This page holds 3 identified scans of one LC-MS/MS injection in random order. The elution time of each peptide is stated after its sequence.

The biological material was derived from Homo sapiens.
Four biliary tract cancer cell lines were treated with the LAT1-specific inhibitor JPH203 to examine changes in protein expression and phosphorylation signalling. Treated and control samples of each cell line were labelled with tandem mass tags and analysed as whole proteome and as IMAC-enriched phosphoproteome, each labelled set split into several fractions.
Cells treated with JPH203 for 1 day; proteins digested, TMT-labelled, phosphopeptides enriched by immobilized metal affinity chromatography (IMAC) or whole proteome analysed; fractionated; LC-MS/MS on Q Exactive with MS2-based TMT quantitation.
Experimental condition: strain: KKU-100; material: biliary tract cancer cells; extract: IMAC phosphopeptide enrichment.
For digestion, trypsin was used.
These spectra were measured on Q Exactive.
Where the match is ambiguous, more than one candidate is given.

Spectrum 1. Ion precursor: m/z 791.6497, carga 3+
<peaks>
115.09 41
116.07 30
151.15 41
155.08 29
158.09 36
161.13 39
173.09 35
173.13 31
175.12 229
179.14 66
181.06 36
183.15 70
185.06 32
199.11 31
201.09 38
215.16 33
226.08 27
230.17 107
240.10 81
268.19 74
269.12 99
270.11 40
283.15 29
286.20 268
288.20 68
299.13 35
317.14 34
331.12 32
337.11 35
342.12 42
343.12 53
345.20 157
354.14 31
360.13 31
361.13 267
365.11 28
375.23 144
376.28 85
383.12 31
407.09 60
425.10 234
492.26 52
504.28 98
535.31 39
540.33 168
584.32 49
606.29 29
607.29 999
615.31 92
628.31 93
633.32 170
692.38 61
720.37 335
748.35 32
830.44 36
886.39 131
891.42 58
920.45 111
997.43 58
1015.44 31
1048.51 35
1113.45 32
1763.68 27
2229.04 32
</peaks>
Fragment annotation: {"y1": 175.12, "y2": 288.20, "y3": 375.23, "y4": 504.28, "y5": 633.32, "y6": 748.35, "b1": 345.20, "b2": 492.26, "b3": 607.29, "b4": 720.37, "b6": 920.45, "b7": 1048.51, "y1-NH3": 158.09, "y5-H2O": 615.31, "a4": 692.38, "internal AE-CO": 173.09, "internal AE": 201.09, "whole tag": 230.17}
Interpretation: (+229.16)-DFDIAEQNES(+79.97)S(+79.97)DEESLR 99%
RT: 72.9 min

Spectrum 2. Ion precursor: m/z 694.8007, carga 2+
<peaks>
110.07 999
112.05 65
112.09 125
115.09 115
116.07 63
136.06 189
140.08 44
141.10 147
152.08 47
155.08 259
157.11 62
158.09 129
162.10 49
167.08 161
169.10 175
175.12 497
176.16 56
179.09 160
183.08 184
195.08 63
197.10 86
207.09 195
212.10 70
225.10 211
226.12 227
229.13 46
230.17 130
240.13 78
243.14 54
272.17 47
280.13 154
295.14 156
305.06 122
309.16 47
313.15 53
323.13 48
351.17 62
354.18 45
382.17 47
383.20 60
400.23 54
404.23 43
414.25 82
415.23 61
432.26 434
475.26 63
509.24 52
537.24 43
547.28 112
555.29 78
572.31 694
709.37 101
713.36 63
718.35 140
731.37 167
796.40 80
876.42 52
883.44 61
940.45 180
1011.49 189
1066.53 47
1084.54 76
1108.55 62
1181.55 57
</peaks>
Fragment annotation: {"y1": 175.12, "y4": 404.23, "y5": 475.26, "y6": 572.31, "y7": 709.37, "y8": 796.40, "y9": 883.44, "y10": 940.45, "y11": 1011.49, "y12": 1108.55, "y1-H2O": 157.11, "y1-NH3": 158.09, "y2-NH3": 229.13, "y6-NH3": 555.29, "b2-H3PO4": 183.08, "b3-H3PO4": 280.13, "b4-H3PO4": 351.17, "internal AP-CO": 141.10, "internal AP": 169.10, "internal SH-CO": 197.10, "internal SH-H2O": 207.09, "internal SH": 225.10, "internal PAG": 226.12, "internal APA": 240.13, "internal PAGS": 313.15, "internal PAGSSH": 537.24, "imm. H": 110.07, "imm. R-NH3": 112.09}
Interpretation: (+42.01)-S(+79.97)APAGSSHPAASAR 99%
RT: 26.7 min

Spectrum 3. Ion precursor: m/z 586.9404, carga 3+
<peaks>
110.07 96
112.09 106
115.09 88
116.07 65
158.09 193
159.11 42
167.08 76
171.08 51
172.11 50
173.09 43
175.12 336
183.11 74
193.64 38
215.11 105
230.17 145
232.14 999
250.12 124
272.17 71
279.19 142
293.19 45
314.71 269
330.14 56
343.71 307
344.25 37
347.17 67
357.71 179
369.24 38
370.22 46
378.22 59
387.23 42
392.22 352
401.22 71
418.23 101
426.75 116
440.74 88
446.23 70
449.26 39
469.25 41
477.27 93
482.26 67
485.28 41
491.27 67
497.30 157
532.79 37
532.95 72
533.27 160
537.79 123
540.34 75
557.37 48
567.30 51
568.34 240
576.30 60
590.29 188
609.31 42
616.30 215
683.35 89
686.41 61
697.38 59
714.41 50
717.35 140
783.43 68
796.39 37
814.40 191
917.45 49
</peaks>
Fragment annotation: {"y1": 175.12, "y2": 232.14, "y3": 347.17, "y4": 446.23, "y5": 533.27, "b1(2+)": 193.64, "b4(2+)": 293.19, "b5": 714.41, "b5(2+)": 357.71, "y1-NH3": 158.09, "y2-NH3": 215.11, "y3-NH3": 330.14, "y6-CH4SO": 616.30, "y7-CH4SO": 717.35, "y8-CH4SO": 814.40, "b3-NH3": 497.30, "b4-NH3": 568.34, "b5-NH3": 697.38, "b6-H3PO4": 783.43, "b6-H3PO4(2+)": 392.22, "b7-H3PO4(2+)": 440.74, "b8-H3PO4(2+)": 491.27, "a5": 686.41, "imm. R-NH3": 112.09, "whole tag": 230.17}
Interpretation: (+229.16)-RAGAES(+79.97)PTM(+15.99)SVDGR 98%
RT: 33.4 min